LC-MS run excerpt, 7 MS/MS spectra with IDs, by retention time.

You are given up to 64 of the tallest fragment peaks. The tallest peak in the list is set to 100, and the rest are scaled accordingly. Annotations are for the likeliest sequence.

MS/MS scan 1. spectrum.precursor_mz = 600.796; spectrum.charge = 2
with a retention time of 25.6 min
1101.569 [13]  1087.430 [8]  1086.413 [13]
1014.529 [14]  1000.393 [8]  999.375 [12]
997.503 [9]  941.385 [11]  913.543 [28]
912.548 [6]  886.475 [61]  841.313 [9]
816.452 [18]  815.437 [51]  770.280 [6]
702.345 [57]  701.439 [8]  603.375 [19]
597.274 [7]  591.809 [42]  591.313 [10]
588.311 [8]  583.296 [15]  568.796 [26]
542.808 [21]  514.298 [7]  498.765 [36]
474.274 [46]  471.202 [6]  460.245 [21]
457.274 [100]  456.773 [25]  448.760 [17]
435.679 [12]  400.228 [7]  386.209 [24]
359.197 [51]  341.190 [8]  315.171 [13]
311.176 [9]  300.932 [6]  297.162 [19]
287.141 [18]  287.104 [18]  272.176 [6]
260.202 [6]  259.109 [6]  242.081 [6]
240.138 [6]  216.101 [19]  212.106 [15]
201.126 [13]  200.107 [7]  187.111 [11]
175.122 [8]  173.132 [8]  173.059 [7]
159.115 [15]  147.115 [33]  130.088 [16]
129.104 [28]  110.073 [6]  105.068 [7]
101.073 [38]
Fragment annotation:
m/z 110.07: imm H
m/z 130.09: y1-NH3
m/z 147.12: y1
m/z 260.20: y2
m/z 435.68: b7^2
m/z 941.39: b8
Sequence: M(ox)DEHQVNALK - probable, 90%

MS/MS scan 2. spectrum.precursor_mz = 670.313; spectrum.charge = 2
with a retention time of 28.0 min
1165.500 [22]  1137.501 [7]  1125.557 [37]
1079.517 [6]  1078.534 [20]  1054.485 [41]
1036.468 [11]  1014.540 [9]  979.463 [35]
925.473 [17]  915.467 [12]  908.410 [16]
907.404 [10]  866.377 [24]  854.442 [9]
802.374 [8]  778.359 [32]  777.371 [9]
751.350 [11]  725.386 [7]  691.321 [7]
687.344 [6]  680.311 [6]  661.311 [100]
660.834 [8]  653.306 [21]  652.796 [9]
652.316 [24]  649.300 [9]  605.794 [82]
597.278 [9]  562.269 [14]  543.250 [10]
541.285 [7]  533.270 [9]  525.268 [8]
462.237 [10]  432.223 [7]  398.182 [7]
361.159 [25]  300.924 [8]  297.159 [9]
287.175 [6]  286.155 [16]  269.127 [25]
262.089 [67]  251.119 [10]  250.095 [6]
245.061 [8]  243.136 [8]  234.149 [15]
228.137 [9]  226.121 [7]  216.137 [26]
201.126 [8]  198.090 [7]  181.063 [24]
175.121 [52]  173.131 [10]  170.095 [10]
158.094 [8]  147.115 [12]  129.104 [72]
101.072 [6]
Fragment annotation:
m/z 129.10: y1-H2O
m/z 147.12: y1
m/z 198.09: b2-CH4SO
m/z 245.06: b2-NH3
m/z 262.09: b2
m/z 297.16: b3-CH4SO
m/z 361.16: b3
m/z 462.24: y4
m/z 533.27: y5
m/z 661.31: precursor-H2O^2
m/z 680.31: y6
m/z 751.35: y7
m/z 802.37: y8-CH4SO
m/z 866.38: y8
m/z 915.47: y9-CH4SO
m/z 979.46: y9
m/z 1014.54: y10-CH4SO
m/z 1078.53: y10
Sequence: NM(ox)VLDAM(ox)ASNNK - secure, 99%
Apparently also in the isolation window: ERFESQMQER (2+), giving y1 175.12, b2 286.16, y3 432.22, b4 562.27, b5 649.30, y6 778.36, y7 907.40, b7 908.41, b8 1036.47

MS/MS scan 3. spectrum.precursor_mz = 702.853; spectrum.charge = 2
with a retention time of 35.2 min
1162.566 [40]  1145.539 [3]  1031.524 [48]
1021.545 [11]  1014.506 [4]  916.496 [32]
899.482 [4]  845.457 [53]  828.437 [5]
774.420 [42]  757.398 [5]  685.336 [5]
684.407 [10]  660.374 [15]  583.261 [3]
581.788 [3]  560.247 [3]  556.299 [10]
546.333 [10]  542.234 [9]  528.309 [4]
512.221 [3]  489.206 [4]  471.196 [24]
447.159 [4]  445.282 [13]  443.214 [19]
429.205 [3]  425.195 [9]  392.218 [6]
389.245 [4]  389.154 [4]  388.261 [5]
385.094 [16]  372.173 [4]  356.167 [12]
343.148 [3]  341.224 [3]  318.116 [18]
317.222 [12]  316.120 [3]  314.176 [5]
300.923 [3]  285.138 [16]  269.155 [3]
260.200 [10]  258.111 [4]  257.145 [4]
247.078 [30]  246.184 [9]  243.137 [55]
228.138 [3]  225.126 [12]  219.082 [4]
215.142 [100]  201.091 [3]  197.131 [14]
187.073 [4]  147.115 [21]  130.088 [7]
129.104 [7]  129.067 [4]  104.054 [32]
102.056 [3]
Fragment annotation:
m/z 102.06: a1
m/z 104.05: imm M
m/z 129.07: internal GA
m/z 129.10: y1-H2O
m/z 130.09: y1-NH3
m/z 147.12: y1
m/z 187.07: internal DA
m/z 215.14: a2
m/z 219.08: internal MD-CO
m/z 225.13: b2-H2O
m/z 243.14: b2
m/z 246.18: y2
m/z 247.08: internal MD
m/z 258.11: internal DAA
m/z 317.22: y3
m/z 318.12: internal MDA
m/z 356.17: b3-H2O
m/z 388.26: y4
m/z 389.15: internal MDAA
m/z 445.28: y5
m/z 471.20: b4-H2O
m/z 489.21: b4
m/z 542.23: b5-H2O
m/z 546.33: y6
m/z 560.25: b5
m/z 581.79: y12^2
m/z 660.37: y7
m/z 757.40: y8-NH3
m/z 774.42: y8
m/z 828.44: y9-NH3
m/z 845.46: y9
m/z 916.50: y10
m/z 1014.51: y11-NH3
m/z 1031.52: y11
m/z 1145.54: y12-NH3
m/z 1162.57: y12
Sequence: EIMDAANNTGAAVK - secure, 99%

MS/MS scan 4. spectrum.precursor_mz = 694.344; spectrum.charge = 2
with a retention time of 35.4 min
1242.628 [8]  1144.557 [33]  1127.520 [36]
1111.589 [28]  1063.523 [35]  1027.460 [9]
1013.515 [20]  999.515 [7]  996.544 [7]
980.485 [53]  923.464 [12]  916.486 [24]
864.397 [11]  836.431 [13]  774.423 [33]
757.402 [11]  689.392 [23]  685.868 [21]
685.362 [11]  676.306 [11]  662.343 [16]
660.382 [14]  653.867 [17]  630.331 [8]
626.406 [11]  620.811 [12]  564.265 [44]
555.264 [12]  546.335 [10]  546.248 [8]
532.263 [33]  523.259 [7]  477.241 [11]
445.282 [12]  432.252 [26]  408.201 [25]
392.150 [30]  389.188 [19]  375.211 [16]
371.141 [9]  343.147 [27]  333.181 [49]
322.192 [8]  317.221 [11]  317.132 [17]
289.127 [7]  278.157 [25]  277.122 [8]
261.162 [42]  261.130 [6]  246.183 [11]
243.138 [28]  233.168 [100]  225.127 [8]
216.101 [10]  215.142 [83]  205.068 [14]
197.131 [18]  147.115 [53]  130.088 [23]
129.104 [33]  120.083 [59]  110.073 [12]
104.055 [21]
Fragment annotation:
m/z 104.06: imm M
m/z 120.08: imm F
m/z 129.10: y1-H2O
m/z 130.09: y1-NH3
m/z 147.12: y1
m/z 205.07: internal M(ox)G
m/z 233.17: a2
m/z 261.13: internal IM(ox)
m/z 261.16: b2
m/z 333.18: y3
m/z 408.20: b3
m/z 432.25: y4
m/z 532.26: y11-CH4SO^2
m/z 555.26: y11-H2O^2
m/z 564.27: y11^2
m/z 620.81: y12^2
m/z 662.34: precursor-CH4SO^2
m/z 689.39: y7
m/z 836.43: y8
m/z 916.49: y10-CH4SO
m/z 923.46: y9
m/z 980.49: y10
m/z 1063.52: y11-CH4SO
m/z 1127.52: y11
Sequence: FIM(ox)GSM(ox)GTVVGEK - secure, 99%

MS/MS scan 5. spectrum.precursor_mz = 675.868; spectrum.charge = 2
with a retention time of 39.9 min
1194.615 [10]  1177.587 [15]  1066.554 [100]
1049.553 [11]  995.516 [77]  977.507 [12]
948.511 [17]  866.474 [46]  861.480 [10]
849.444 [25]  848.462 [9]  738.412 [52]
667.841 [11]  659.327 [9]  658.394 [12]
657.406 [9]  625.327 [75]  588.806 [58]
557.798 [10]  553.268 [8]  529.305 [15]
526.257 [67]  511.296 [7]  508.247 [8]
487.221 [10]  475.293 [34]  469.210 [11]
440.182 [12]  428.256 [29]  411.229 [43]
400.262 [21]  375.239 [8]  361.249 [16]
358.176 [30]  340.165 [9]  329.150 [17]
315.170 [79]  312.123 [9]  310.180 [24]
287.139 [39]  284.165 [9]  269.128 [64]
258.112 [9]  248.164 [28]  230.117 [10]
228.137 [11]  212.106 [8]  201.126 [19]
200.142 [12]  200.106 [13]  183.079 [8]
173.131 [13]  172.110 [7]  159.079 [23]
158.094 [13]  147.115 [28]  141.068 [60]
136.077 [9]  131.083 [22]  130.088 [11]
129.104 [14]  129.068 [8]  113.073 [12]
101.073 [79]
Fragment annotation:
m/z 101.07: imm Q
m/z 129.10: y1-H2O
m/z 130.09: y1-NH3
m/z 147.12: y1
m/z 173.13: a2
m/z 201.13: b2
m/z 284.17: b3-H2O
m/z 400.26: y4-H2O
m/z 529.31: y5-NH3
m/z 861.48: y8
m/z 948.51: y9
m/z 1049.55: y10
Sequence: LSTTSSVEQLASK - probable, 90%
Apparently also in the isolation window: GTQAEQIVDTYK (2+), giving b2 159.08, b3 287.14, y2 310.18, b4 358.18, y3 411.23, b5 487.22, y4 526.26, y5 625.33, y6 738.41, y7 866.47, y8 995.52, y9 1066.55, y10 1194.62

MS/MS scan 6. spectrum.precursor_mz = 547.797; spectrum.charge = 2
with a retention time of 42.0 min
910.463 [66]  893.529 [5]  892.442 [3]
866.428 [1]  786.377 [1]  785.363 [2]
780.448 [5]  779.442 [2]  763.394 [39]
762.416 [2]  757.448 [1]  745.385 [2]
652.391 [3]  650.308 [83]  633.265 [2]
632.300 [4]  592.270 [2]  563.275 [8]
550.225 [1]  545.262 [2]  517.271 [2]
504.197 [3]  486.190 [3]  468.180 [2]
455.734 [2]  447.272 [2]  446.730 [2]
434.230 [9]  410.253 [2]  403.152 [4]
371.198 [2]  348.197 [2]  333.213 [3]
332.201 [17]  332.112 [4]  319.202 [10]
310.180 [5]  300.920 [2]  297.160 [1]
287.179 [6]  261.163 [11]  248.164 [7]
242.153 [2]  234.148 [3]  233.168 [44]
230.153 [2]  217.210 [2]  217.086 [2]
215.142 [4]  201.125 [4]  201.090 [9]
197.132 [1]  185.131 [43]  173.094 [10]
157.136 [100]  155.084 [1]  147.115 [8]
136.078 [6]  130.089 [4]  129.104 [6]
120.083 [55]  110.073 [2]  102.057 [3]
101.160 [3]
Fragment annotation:
m/z 102.06: imm E
m/z 120.08: imm F
m/z 129.10: y1-H2O
m/z 130.09: y1-NH3
m/z 147.12: y1
m/z 155.08: internal AT-H2O
m/z 157.14: a2
m/z 173.09: internal AT
m/z 185.13: b2
m/z 201.13: internal IS
m/z 217.09: internal SE
m/z 230.15: y2-H2O
m/z 233.17: internal IF-CO
m/z 248.16: y2
m/z 261.16: internal IF
m/z 319.20: y3
m/z 332.11: internal SED
m/z 332.20: b3
m/z 348.20: internal FIS
m/z 403.15: internal SEDA
m/z 434.23: y4
m/z 446.73: y8-H2O^2
m/z 455.73: y8^2
m/z 545.26: y5-H2O
m/z 563.28: y5
m/z 632.30: y6-H2O
m/z 650.31: y6
m/z 745.39: y7-H2O
m/z 763.39: y7
m/z 910.46: y8
Sequence: AIFISEDATK - secure, 99%

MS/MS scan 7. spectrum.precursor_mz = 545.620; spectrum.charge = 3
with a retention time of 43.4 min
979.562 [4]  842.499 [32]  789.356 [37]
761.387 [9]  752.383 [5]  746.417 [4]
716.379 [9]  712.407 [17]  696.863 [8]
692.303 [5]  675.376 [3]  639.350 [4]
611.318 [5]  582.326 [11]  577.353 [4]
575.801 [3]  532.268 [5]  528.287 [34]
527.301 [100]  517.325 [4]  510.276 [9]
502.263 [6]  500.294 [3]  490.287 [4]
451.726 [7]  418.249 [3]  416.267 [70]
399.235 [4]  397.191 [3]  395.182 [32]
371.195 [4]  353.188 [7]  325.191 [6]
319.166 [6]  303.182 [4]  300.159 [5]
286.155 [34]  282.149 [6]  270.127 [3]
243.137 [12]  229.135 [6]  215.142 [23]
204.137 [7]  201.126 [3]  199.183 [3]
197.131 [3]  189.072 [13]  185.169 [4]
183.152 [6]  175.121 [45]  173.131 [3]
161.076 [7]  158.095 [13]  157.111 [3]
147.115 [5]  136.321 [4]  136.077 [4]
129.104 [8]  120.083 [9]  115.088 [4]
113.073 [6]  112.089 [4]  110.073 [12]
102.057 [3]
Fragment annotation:
m/z 102.06: imm E
m/z 110.07: imm H
m/z 112.09: imm R-NH3
m/z 157.11: y1-H2O
m/z 158.10: y1-NH3
m/z 175.12: y1
m/z 215.14: a2
m/z 243.14: b2
m/z 490.29: y8^2
m/z 500.29: internal WLVT
m/z 582.33: y10^2
m/z 639.35: y11^2
m/z 696.86: y12^2
m/z 752.38: y13-H2O^2
m/z 761.39: y13^2
m/z 842.50: y7
m/z 979.56: y8
Sequence: IEDNPSHPAWLVTR - secure, 99%

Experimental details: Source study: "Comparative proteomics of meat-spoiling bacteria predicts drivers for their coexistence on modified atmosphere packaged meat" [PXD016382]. Digestion enzyme: trypsin. Acquisition: HCD on Q Exactive HF-X.